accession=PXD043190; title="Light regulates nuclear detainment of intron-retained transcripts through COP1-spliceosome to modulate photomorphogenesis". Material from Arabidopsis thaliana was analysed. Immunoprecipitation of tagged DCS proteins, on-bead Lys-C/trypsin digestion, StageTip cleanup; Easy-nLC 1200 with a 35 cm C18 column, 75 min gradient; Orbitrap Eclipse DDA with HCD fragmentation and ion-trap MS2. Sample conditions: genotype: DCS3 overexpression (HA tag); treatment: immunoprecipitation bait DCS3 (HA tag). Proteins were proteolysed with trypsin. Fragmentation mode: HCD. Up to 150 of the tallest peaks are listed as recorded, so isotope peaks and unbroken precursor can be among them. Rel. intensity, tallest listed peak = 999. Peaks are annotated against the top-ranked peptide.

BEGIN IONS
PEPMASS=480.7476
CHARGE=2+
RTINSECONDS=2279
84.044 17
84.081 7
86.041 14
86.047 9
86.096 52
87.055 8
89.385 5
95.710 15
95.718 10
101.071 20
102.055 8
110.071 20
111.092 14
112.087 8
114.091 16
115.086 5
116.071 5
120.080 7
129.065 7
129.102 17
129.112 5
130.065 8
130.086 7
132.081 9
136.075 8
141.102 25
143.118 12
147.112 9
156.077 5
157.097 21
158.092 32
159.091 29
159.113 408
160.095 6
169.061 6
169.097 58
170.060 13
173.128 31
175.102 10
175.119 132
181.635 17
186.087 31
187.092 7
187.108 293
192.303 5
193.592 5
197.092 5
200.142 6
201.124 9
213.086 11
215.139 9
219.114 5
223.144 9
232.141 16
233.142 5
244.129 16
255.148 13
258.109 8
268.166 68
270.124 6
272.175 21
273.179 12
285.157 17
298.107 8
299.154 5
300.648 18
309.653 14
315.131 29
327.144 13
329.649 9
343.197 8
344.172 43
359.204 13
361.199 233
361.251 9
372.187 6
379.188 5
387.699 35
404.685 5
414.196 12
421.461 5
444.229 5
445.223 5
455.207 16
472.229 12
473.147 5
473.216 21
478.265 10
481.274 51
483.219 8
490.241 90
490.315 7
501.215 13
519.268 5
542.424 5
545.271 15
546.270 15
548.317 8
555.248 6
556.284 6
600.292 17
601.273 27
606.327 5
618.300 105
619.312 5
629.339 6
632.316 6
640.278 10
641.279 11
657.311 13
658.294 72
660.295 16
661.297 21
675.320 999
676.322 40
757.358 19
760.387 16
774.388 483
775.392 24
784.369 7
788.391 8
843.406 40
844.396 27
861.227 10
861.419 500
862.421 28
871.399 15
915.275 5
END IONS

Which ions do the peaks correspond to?
y1 +R = 175.12 | y2 +W = 361.20 | y3 +E = 490.24 | y4 +Q = 618.30 | y4^2 = 309.65 | y5 +G = 675.32 | y6 +V = 774.39 | y6^2 = 387.70 | y7 +S = 861.42 | b2 +VS = 187.11 | b4 +VG = 343.20 | y1-17 = 158.09 | y2-17 = 344.17 | y3-18 = 472.23 | y3-17 = 473.22 | y4-18 = 600.29 | y4-17 = 601.27 | y4-18^2 = 300.65 | y5-18 = 657.31 | y5-17 = 658.29 | y5-17^2 = 329.65 | y6-17 = 757.36 | y6-17^2 = 379.19 | y7-18 = 843.41 | y7-17 = 844.40 | b2-18 = 169.10 | b3-18 = 268.17 | a2 = 159.11 | int. VG-28 = 129.10 | int. VG = 157.10 | int. GQ = 186.09 | int. SVG = 244.13 | int. QE = 258.11 | int. VGQ = 285.16 | int. GQE = 315.13 | int. SVGQ = 372.19 | int. VGQE = 414.20 | E-18 immonium = 84.04 | Q immonium = 101.07 | E immonium = 102.06 | R-17 immonium = 112.09 | R immonium = 129.11 | W immonium = 159.09 | W immonium M+1 = 160.10 | int. GQ M+1 = 187.09 | y5 M+1 = 676.32 | y6 M+1 = 775.39 | y7 M+1 = 862.42

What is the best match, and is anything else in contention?
VSVGQEWR (confidence 99%)

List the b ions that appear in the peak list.
b2 and b4.

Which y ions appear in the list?
y1, y2, y3, y4, y5, y6 and y7.